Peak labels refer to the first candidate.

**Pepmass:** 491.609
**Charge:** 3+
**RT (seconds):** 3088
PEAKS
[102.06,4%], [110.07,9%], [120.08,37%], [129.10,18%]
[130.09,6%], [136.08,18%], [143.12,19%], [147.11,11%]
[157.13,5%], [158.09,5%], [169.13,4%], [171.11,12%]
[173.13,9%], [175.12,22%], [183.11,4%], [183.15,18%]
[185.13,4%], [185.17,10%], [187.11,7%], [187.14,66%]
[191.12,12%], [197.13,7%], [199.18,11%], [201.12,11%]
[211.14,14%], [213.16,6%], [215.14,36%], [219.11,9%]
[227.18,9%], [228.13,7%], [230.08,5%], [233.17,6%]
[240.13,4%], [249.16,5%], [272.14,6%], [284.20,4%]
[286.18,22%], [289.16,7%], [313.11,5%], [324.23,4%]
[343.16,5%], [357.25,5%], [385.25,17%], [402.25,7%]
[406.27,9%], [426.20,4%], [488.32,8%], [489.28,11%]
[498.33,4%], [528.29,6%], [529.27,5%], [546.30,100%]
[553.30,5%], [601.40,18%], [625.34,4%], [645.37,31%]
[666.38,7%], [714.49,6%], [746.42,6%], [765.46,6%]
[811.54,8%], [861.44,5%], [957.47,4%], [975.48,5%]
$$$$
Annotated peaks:
175.12 → y1 +R
289.16 → y2 +N
402.25 → y3 +I
489.28 → y4 +S
546.30 → y5 +G
645.37 → y6 +V
746.42 → y7 +T
861.44 → y8 +D
975.48 → y9 +N
215.14 → b2 +TL
286.18 → b3 +A
385.25 → b4 +V
498.33 → b5 +I
158.09 → y1-NH3
272.14 → y2-NH3
528.29 → y5-H2O
529.27 → y5-NH3
957.47 → y9-H2O
197.13 → b2-H2O
187.14 → a2
357.25 → a4
143.12 → int. AV-CO
157.13 → int. LA-CO
171.11 → int. AV
173.13 → int. TV-CO
183.11 → int. TV-H2O
185.13 → int. LA
185.17 → int. VI-CO
201.12 → int. TV
213.16 → int. VI
228.13 → int. IN
230.08 → int. ND
284.20 → int. LAV
343.16 → int. IND
Best candidate: TLAVINDTVGSINR
Confidence: 0.99
Alternative assignments: -
Chemical formula: C62H109N19O22
Calculated monoisotopic mass: 1471.7995 Da
Explained intensity: 63%
Bond coverage: 12 of 13
Measured neutral mass: 1471.805 Da

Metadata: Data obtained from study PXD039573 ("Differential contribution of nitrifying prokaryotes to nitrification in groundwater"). Experimental condition: material: groundwater filter biomass (0.2 µm); setting: karstic carbonate rock aquifer groundwater; extract: phenol-chloroform protein extract, in-gel tryptic digest. Proteins were subjected to digestion with trypsin. Instrument: Q Exactive HF (fragmentation by HCD).